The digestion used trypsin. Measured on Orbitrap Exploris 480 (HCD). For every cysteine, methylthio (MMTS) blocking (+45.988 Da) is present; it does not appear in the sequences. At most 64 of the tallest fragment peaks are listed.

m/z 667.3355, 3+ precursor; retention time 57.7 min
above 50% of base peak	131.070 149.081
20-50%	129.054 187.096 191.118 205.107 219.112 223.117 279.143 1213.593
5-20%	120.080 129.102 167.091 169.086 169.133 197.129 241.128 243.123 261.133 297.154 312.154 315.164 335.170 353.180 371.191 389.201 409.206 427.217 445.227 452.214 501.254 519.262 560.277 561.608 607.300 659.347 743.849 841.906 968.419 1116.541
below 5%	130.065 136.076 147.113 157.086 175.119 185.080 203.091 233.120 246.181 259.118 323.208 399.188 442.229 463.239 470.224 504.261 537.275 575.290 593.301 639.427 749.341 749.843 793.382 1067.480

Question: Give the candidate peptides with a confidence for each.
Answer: AFVPVDSAPPKEEEEEVK - 90%

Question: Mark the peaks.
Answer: 147.11: y1 +K; 246.18: y2 +V; 504.26: y4 +EE; 1116.54: y9; 1213.59: y10 +P; 607.30: y10^2; 743.85: y13^2 +DSA; 793.38: y14^2 +V; 841.91: y15^2 +P; 561.61: y15^3; 219.11: b2 +AF; 129.10: y1-18; 191.12: a2; 120.08: imm(F)